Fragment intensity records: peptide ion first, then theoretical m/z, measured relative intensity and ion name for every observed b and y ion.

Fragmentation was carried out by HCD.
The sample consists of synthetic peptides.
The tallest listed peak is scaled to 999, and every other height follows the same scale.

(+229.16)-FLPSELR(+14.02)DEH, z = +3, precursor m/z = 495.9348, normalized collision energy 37
156.08 999 y1
285.12 130 y2
342.18 190 y5^2
377.24 649 b1
400.15 60 y3
490.32 579 b2
498.74 50 y8^2
543.83 10 b7^2
570.26 40 y4
601.34 100 b8^2
665.86 30 b9^2
674.41 50 b4
683.35 50 y5
803.45 60 b5
812.39 30 y6
899.42 40 y7
996.47 40 y8

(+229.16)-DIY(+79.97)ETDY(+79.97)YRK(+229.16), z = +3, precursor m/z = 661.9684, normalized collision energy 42
266.69 70 y2^2
345.20 999 b1
348.22 90 y3^2
376.28 729 y1
458.28 539 b2
469.74 699 y4^2
527.25 80 y5^2
532.38 20 y2
577.78 130 y6^2
642.30 30 y7^2
695.44 20 y3
701.31 210 b3
763.81 20 y8^2
804.81 30 b9^2
820.35 70 y9^2
830.35 160 b4
931.40 40 b5
938.47 30 y4
1046.43 200 b6
1053.50 10 y5
1154.54 30 y6

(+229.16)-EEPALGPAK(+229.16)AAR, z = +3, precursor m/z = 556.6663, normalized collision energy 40
175.12 579 y1
246.16 40 y2
317.19 70 y3
337.73 20 y4^2
359.21 450 b1
373.25 10 y5^2
421.77 160 y6^2
450.28 190 y7^2
488.26 999 b2
506.83 110 y8^2
542.35 70 y9^2
585.31 150 b3
590.87 909 y10^2
655.39 200 y11^2
656.35 859 b4
674.45 30 y4
676.40 130 b9^2
711.92 110 b10^2
745.49 50 y5
747.44 180 b11^2
769.43 230 b5
826.45 230 b6
842.54 190 y6
899.56 450 y7
994.54 30 b8
1012.65 140 y8
1083.68 110 y9
1180.74 210 y10
1309.78 30 y11

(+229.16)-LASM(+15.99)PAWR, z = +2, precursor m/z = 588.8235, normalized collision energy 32
175.12 200 y1
343.25 100 b1
361.20 999 y2
414.29 40 b2
501.32 30 b3
529.29 40 y4
648.36 70 b4
763.36 10 y6
834.39 40 y7
1002.53 40 b7

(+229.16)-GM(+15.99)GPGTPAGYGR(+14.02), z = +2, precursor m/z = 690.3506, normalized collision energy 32
189.13 569 y1
246.16 130 y2
287.19 300 b1
434.23 300 b2
466.24 140 y4
491.25 190 b3
634.33 999 y6
735.38 110 y7
746.37 669 b6
792.40 70 y8
889.45 380 y9
914.46 80 b8
946.47 480 y10
971.48 170 b9
1134.55 130 b10
1191.57 170 b11

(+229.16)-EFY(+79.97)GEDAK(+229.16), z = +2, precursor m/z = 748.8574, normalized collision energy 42
359.21 999 b1
376.28 430 y1
447.31 939 y2
506.28 330 b2
562.34 160 y3
691.38 40 y4
748.40 120 y5
806.33 40 b4
935.37 60 b5
991.43 30 y6
1050.40 170 b6
1121.44 30 b7
1138.50 40 y7

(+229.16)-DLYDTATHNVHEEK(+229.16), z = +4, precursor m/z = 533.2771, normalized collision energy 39
345.20 589 b1
374.53 130 y7^3
376.28 659 y1
386.21 240 y4^2
408.22 80 y8^3
458.28 999 b2
492.77 220 y6^2
505.32 569 y2
561.30 310 y7^2
573.79 70 b8^2
611.82 180 y8^2
621.34 450 b3
630.81 200 b9^2
634.36 609 y3
647.34 140 y9^2
680.34 90 b10^2
697.86 70 y10^2
736.37 869 b4
755.38 50 y11^2
771.42 460 y4
837.42 140 b5
870.49 130 y5
908.46 100 b6
984.53 110 y6
1009.50 70 b7

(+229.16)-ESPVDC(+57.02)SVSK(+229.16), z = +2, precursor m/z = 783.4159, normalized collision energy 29
359.21 470 b1
376.28 170 y1
446.24 460 b2
463.31 230 y2
560.80 40 y8^2
562.38 70 y3
604.31 70 y9^2
642.37 130 b4
649.41 70 y4
757.39 999 b5
809.44 949 y5
917.42 40 b6
924.47 130 y6
1004.46 50 b7
1023.53 20 y7
1103.52 90 b8
1120.59 280 y8
1190.56 60 b9
1207.62 250 y9

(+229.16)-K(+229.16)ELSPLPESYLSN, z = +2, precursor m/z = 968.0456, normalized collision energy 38
133.06 100 y1
220.09 180 y2
333.18 30 y3
563.87 999 b6^2
587.43 130 b1
612.39 40 b7^2
676.91 360 b8^2
716.47 160 b2
720.43 320 b9^2
801.96 50 b10^2
809.37 20 y7
829.55 140 b3
858.50 20 b11^2
916.59 240 b4
1013.64 30 b5
1126.72 300 b6
1352.82 20 b8
1439.85 20 b9